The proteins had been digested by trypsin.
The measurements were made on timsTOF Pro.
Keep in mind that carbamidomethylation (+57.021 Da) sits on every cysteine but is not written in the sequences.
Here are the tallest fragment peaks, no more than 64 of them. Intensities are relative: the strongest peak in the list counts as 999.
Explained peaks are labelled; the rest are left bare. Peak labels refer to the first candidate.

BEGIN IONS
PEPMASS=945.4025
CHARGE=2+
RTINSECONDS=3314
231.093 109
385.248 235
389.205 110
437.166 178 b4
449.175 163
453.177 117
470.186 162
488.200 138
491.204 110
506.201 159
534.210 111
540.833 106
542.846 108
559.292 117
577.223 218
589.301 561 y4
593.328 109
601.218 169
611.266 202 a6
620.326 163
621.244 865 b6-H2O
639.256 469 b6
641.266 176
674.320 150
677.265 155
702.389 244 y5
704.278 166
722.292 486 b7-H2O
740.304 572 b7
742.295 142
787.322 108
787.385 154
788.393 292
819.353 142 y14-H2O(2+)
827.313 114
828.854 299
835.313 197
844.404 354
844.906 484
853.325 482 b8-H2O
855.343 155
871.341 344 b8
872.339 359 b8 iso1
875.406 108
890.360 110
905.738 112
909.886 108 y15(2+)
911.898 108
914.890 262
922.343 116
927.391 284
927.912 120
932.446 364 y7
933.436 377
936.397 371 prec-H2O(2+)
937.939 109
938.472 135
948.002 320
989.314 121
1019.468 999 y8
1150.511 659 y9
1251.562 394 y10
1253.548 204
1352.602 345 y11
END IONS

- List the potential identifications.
  AYSDTTTMSDDIDWLR
Estimated probability: 99%

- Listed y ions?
  y4, y5, y7, y8, y9, y10, y11 and y15.

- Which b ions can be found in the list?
  b4, b6, b7 and b8.

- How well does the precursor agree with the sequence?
  The mass error is -12.9 ppm, as the calculated m/z is 945.4147.